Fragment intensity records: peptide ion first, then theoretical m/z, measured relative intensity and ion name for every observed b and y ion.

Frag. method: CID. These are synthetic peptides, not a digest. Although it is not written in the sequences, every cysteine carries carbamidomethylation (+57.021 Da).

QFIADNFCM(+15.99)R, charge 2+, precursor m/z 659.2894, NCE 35
    276.134 | 19 b2
    322.154 | 12 y2
    372.152 | 52 y5++
    389.218 | 29 b3
    429.665 | 3 y6++
    460.255 | 9 b4
    465.184 | 25 y7++
    482.185 | 55 y3
    521.726 | 38 y8++
    575.282 | 16 b5
    595.260 | 9 y9++
    629.253 | 44 y4
    689.325 | 3 b6
    743.296 | 73 y5
    836.394 | 7 b7
    858.323 | 94 y6
    929.360 | 100 y7
    996.424 | 3 b8
    1042.444 | 39 y8
    1143.460 | 3 b9
    1189.513 | 1 y9

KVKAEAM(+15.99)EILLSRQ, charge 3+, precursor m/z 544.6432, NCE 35
    147.076 | 1 y1
    214.155 | 1 b4++
    228.171 | 3 b2
    252.150 | 1 y4++
    303.178 | 7 y2
    308.692 | 2 y5++
    314.195 | 2 b6++
    365.235 | 1 y6++
    387.713 | 7 b7++
    390.210 | 38 y3
    427.303 | 4 b4
    429.756 | 15 y7++
    452.234 | 21 b8++
    503.273 | 81 y8++
    503.294 | 81 y4
    508.776 | 79 b9++
    556.345 | 11 b5
    565.318 | 40 b10++
    603.313 | 3 y10++
    616.378 | 100 y5
    621.860 | 27 b11++
    627.382 | 8 b6
    665.376 | 7 b12++
    702.879 | 11 y12++
    729.462 | 18 y6
    743.427 | 56 b13++
    752.414 | 22 y13++
    774.418 | 17 b7
    858.504 | 15 y7
    903.460 | 6 b8
    1016.544 | 5 b9
    1076.577 | 1 y9
    1129.629 | 1 b10
    1205.620 | 1 y10
    1276.657 | 1 y11
    1329.745 | 1 b12

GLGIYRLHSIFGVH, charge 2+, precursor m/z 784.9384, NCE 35
    228.134 | 1 b3
    255.145 | 2 y2
    312.167 | 9 y3
    341.218 | 1 b4
    387.237 | 2 b7++
    455.251 | 3 y8++
    455.767 | 3 b8++
    459.235 | 24 y4
    499.283 | 7 b9++
    504.282 | 2 b5
    533.301 | 1 y9++
    555.825 | 8 b10++
    572.319 | 10 y5
    614.833 | 6 y10++
    629.359 | 13 b11++
    657.870 | 60 b12++
    659.351 | 26 y6
    660.383 | 16 b6
    671.375 | 5 y11++
    699.886 | 10 y12++
    707.404 | 78 b13++
    756.428 | 42 y13++
    773.467 | 11 b7
    796.410 | 9 y7
    909.494 | 7 y8
    910.526 | 44 b8
    997.558 | 11 b9
    1065.595 | 4 y9
    1110.642 | 42 b10
    1228.659 | 8 y10
    1257.710 | 28 b11
    1314.732 | 10 b12
    1341.743 | 1 y11
    1398.764 | 1 y12
    1413.800 | 100 b13
    1511.848 | 1 y13

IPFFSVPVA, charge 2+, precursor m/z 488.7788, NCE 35
    189.123 | 3 y2
    286.176 | 61 y3
    358.213 | 2 b3
    385.245 | 3 y4
    472.277 | 5 y5
    505.281 | 1 b4
    592.313 | 4 b5
    691.381 | 100 b6
    788.434 | 8 b7
    863.466 | 1 y8
    887.503 | 85 b8

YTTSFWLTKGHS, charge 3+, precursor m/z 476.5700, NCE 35
    214.616 | 1 y4++
    243.109 | 1 y2
    265.118 | 11 b2
    265.140 | 11 y5++
    300.130 | 1 y3
    321.682 | 1 y6++
    366.166 | 1 b3
    414.722 | 2 y7++
    428.225 | 1 y4
    453.198 | 1 b4
    488.256 | 3 y8++
    529.273 | 2 y5
    531.772 | 9 y9++
    582.296 | 100 y10++
    593.301 | 1 b10++
    600.266 | 1 b5
    632.820 | 18 y11++
    642.357 | 1 y6
    661.830 | 2 b11++
    786.346 | 1 b6
    828.436 | 1 y7
    975.505 | 1 y8
    1062.537 | 1 y9
    1163.584 | 1 y10

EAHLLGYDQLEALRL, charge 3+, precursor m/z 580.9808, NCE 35
    169.577 | 1 b3++
    201.087 | 3 b2
    201.147 | 3 y3++
    226.119 | 10 b4++
    288.203 | 14 y2
    301.187 | 3 y5++
    311.171 | 2 b6++
    338.146 | 1 b3
    357.729 | 21 y6++
    392.703 | 2 b7++
    401.287 | 25 y3
    421.758 | 11 y7++
    450.217 | 38 b8++
    451.230 | 8 b4
    472.324 | 58 y4
    479.272 | 12 y8++
    514.246 | 49 b9++
    560.803 | 13 y9++
    564.314 | 24 b5
    570.788 | 63 b10++
    589.314 | 2 y10++
    601.367 | 100 y5
    621.336 | 8 b6
    635.309 | 47 b11++
    645.856 | 4 y11++
    670.828 | 36 b12++
    702.398 | 1 y12++
    714.451 | 32 y6
    727.370 | 23 b13++
    784.399 | 9 b7
    805.420 | 62 b14++
    806.446 | 34 y14++
    842.509 | 5 y7
    899.426 | 8 b8
    957.536 | 3 y8
    1027.484 | 16 b9
    1140.568 | 3 b10
    1290.705 | 1 y11
    1340.648 | 1 b12